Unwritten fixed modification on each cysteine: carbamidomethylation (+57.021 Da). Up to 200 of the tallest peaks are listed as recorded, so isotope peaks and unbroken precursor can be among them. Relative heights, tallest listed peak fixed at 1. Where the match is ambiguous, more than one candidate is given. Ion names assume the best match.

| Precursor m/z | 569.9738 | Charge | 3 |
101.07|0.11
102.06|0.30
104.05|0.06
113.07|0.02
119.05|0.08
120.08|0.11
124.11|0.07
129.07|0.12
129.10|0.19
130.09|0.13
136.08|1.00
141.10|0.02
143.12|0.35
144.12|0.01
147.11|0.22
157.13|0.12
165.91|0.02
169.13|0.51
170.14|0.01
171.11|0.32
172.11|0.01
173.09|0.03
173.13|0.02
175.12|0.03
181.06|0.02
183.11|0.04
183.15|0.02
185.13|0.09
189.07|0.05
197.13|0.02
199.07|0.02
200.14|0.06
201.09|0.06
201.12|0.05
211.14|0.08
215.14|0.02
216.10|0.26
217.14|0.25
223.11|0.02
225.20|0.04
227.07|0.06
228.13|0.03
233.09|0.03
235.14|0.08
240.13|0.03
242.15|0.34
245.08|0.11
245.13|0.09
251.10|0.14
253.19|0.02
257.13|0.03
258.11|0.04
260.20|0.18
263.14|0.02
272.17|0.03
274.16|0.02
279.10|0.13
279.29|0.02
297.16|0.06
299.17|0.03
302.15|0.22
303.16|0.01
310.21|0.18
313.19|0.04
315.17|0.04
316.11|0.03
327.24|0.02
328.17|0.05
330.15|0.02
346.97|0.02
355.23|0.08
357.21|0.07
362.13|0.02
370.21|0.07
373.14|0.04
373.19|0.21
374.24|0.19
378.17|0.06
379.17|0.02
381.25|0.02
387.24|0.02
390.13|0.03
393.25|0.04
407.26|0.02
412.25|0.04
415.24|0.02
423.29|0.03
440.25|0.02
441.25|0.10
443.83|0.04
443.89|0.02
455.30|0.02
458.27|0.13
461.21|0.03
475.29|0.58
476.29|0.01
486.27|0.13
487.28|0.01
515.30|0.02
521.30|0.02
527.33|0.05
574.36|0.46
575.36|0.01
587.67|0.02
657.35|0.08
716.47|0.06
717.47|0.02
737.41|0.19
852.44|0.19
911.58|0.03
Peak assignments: 147.11: y1 +K, 260.20: y2 +L, 374.24: y3 +N, 475.29: y4 +T, 574.36: y5 +V, 737.41: y6 +Y, 852.44: y7 +D, 245.13: b2 +LM, 302.15: b3 +G, 415.24: b4 +I, 486.27: b5 +A, 129.10: y1-18, 130.09: y1-17, 357.21: y3-17, 217.14: a2, 274.16: a3, 387.24: a4, 242.15: internal GIA, 258.11: internal GAE, 297.16: internal VTN-18, 313.19: internal ALGA, 315.17: internal VTN, 316.11: internal AED, 355.23: internal GIAL, 373.14: internal GAED, 373.19: internal MGIA, 378.17: internal DYV, 102.06: imm(E), 104.05: imm(M), 136.08: imm(Y), 303.16: b3+i, 379.17: internal DYV+i, 476.29: y4+i, 487.28: b5+i, 575.36: y5+i
Proposed peptide: LMGIALGAEDYVTNLK 99%
Chemical formula: C76H126N18O24S
Theoretical neutral mass: 1706.8913 Da
Matched intensity: 54%
Cleavages seen: 11 of 15
Protein match: Citrate lyase subunit beta (citE, A0A0B7GXI8)
Neutral mass: 1706.900 Da
Residues the ladder does not order: L1-M2, L6-E9

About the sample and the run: Proteins were proteolysed with trypsin. Acquired on Q Exactive.